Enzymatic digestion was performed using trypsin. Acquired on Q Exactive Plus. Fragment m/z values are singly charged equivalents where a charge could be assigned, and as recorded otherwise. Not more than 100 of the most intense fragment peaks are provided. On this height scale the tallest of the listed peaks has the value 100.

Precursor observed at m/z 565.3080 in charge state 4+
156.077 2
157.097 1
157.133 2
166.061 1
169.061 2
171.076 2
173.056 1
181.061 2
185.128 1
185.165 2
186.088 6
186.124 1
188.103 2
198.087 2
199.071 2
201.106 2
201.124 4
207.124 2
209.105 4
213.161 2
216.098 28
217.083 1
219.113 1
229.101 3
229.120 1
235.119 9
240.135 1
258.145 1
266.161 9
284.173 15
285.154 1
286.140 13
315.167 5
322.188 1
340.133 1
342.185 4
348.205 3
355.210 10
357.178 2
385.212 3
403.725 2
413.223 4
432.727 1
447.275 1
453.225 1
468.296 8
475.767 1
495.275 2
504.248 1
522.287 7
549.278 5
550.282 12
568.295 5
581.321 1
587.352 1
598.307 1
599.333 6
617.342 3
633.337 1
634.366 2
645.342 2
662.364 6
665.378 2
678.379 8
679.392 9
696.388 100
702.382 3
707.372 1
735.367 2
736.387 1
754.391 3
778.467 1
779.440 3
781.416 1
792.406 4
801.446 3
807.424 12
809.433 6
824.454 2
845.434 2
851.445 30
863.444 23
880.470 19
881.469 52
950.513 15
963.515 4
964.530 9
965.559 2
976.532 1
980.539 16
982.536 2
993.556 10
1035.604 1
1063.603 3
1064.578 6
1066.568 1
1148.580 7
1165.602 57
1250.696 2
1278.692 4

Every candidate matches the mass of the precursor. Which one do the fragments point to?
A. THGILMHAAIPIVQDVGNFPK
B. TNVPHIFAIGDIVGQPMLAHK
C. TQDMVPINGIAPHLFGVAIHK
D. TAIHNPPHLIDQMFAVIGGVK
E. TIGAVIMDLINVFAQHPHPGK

Answer: B
Matching the b and y ions to the spectrum gives 1 for A, 18 for B, 2 for C, 0 for D and 0 for E.

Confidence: confident, 99%
Peak identities: y2 at 284.17, y3 at 355.21, y4 at 468.30, y5 at 599.33, y6 at 696.39, y7 at 824.45, y8 at 881.47, y9 at 980.54, y12^2 at 633.34, b2 at 216.10, b3 at 315.17, b5 at 549.28, b6 at 662.36, b7 at 809.43, b8 at 880.47, b9 at 993.56, b11 at 1165.60, b12 at 1278.69, y2-18 at 266.16, y7-17 at 807.42, y8-17^2 at 432.73, y9-17 at 963.52, b2-18 at 198.09, b2-17 at 199.07, b6-17 at 645.34, b7-17 at 792.41, b8-17 at 863.44, b9-17 at 976.53, b11-17 at 1148.58, a2 at 188.10, a6 at 634.37, a9 at 965.56, a12 at 1250.70, internal VG at 157.10, internal AI-28 at 157.13, internal GD at 173.06, internal AI at 185.13, internal IV-28 at 185.17, internal GQ at 186.09, internal PM-28 at 201.11, internal DI-28 at 201.12, internal PH-28 at 207.12, internal AH at 209.11, internal IV at 213.16, internal FA at 219.11, internal PM at 229.10, internal DI at 229.12, internal PH at 235.12, internal VGQ at 285.15, internal IGD at 286.14, internal LAH at 322.19, internal PML at 342.19, internal PHI at 348.21, internal AIGD at 357.18, internal GDIV at 385.21, internal PMLA at 413.22, internal VPHI at 447.28, internal PHIF at 495.28, internal PMLAH at 550.28, internal PHIFAI at 679.39